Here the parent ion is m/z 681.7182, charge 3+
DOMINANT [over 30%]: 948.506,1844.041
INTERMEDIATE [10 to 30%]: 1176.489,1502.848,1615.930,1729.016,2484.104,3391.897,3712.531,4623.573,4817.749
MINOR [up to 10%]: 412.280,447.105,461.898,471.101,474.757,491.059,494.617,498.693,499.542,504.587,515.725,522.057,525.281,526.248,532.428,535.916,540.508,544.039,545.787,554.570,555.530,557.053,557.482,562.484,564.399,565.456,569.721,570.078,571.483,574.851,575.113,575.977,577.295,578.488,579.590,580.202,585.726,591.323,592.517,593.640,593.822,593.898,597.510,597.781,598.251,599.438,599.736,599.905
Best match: AQDIILEALKPLGEEYLK, probability 0.90
Mods: none | Chemical formula: C94H155N21O29 | Monoisotopic mass: 2042.1300 Da | Precursor error: +1.4 ppm | Cleavages seen: 5 of 17 | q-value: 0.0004 | From protein: Oligopeptidase F (CD630_32690, Q180B4) | Position in protein: 318-335 | Protein's organism: Clostridioides difficile | Measured neutral mass: 2042.133 Da | Order not fixed by the main ion series: A1-Q2, L6-K10, P11-K18
Ions assigned:
y8++: 474.757
internal PLGEE: 526.248
y8: 948.506
y13: 1502.848
y14: 1615.930
y15: 1729.016
y16: 1844.041

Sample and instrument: Sample origin: Clostridioides difficile 630. Bead-beating lysis, reduction/alkylation, Lys-C/trypsin digestion, C18 desalting, ZIC-HILIC fractionation into 10 fractions; nanoLC C18 (120 min gradient) on Apex Ultra 7 T FT-ICR, data-dependent MS/MS; 15N metabolic labelling of vegetative cells. Proteolytic enzyme: trypsin.